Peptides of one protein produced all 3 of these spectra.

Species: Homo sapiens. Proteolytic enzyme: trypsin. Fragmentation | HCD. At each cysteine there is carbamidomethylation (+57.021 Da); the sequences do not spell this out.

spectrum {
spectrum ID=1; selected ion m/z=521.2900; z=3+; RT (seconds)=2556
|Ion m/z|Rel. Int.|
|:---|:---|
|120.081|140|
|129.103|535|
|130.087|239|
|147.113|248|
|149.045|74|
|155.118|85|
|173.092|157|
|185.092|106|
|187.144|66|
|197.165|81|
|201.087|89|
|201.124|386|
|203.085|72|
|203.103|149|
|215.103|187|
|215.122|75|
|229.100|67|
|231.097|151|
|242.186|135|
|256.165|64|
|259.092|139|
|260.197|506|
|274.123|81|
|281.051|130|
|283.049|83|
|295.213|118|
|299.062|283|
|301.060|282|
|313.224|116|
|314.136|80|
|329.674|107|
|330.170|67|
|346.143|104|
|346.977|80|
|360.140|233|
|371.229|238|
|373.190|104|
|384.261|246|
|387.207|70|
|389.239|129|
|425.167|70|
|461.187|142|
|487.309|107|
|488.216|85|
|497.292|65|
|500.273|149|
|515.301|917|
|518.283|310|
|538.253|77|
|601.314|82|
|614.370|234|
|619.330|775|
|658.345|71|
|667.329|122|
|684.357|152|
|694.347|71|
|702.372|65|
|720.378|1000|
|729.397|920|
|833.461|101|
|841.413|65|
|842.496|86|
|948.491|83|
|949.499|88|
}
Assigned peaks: {"y1-H2O": 129.103, "y1-NH3": 130.087, "y1": 147.113, "int TT-H2O": 185.092, "int AM": 203.085, "int TT": 203.103, "int VD": 215.103, "int TE": 231.097, "b2": 242.186, "int LAA": 256.165, "int EE": 259.092, "y2": 260.197, "int AAM": 274.123, "b3-H2O": 295.213, "b3": 313.224, "int MVD": 346.143, "int TEE": 360.140, "y3-H2O": 371.229, "int AAMV": 373.190, "b4": 384.261, "int LAAM": 387.207, "y3": 389.239, "int TTEE": 461.187, "a5": 487.309, "b5-H2O": 497.292, "y4-H2O": 500.273, "b5": 515.301, "y4": 518.283, "y5-H2O": 601.314, "b6": 614.370, "y5": 619.330, "y6-H2O": 702.372, "y6": 720.378, "b7": 729.397, "y7": 833.461, "y8": 948.491, "y8+i": 949.499}
Proposed peptide: KLAAMVDITTEELK - 0.99

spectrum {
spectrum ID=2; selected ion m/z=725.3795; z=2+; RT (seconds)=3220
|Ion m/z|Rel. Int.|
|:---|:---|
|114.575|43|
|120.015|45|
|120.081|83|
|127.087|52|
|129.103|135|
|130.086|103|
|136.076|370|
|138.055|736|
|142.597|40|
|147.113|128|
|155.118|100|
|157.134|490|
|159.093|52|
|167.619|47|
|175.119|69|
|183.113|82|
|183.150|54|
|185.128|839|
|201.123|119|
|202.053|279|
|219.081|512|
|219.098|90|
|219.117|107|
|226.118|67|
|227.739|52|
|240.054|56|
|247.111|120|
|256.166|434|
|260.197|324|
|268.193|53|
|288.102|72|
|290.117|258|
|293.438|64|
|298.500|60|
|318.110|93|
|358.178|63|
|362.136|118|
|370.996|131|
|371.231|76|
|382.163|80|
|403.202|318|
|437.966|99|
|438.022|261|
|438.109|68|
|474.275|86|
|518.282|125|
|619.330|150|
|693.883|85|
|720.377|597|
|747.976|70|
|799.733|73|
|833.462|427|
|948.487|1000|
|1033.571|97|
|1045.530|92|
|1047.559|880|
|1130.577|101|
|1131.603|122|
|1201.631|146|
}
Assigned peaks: {"y1-H2O": 129.103, "y1-NH3": 130.086, "y1": 147.113, "a2": 157.134, "b2": 185.128, "int AM[Oxidation]": 219.081, "int M[Oxidation]V-CO": 219.117, "int M[Oxidation]V": 247.111, "b3": 256.166, "y2": 260.197, "int AAM[Oxidation]": 290.117, "int M[Oxidation]VD": 362.136, "y3-H2O": 371.231, "b4": 403.202, "y4": 518.282, "y5": 619.330, "y6": 720.377, "y7": 833.462, "y8": 948.487, "y9": 1047.559, "y11-CH4SO": 1201.631}
Proposed peptide: LAAM[Oxidation]VDITTEELK - 0.99

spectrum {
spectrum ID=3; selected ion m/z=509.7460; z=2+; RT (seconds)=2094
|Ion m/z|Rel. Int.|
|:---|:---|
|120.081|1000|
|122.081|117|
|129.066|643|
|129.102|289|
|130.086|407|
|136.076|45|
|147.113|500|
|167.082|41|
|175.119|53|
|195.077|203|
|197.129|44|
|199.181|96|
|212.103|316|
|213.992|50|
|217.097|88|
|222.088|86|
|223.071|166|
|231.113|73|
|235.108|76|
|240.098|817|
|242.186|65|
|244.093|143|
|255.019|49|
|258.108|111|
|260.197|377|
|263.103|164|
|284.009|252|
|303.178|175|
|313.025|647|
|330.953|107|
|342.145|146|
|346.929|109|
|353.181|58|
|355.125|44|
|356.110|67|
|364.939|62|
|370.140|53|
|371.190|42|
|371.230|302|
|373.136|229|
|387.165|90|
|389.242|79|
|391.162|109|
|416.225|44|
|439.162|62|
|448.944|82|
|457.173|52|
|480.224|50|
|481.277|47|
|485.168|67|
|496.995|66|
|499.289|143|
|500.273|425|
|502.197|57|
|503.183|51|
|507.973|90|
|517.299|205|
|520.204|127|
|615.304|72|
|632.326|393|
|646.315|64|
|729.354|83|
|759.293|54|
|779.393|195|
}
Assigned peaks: {"immonium F": 120.081, "y1-H2O": 129.102, "y1-NH3": 130.086, "y1": 147.113, "a2": 212.103, "b2-H2O": 222.088, "b2-NH3": 223.071, "int FD-CO": 235.108, "b2": 240.098, "y2-H2O": 242.186, "int DQ": 244.093, "int QE": 258.108, "y2": 260.197, "int FD": 263.103, "int QEI-H2O": 353.181, "int DQE-H2O": 355.125, "b3-NH3": 370.140, "int QEI": 371.190, "y3-H2O": 371.230, "int DQE": 373.136, "b3": 387.165, "y3": 389.242, "int QFD": 391.162, "b4-NH3": 485.168, "y4-H2O": 499.289, "y4-NH3": 500.273, "b4": 502.197, "y4": 517.299, "int FDQE": 520.204, "y5-NH3": 615.304, "y5": 632.326, "b6": 759.293, "y6": 779.393}
Proposed peptide: [Gln->pyro-Glu]-QQFDQEIK - 0.99

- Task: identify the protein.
  Interleukin-1 receptor-associated kinase 4 (IRAK4, Q9NWZ3).

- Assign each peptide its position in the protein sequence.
  KLAAMVDITTEELK (214-227), LAAMVDITTEELK (215-227), QQFDQEIK (228-235).

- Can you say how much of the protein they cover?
  Coverage by residue: 22 of 460 (5%).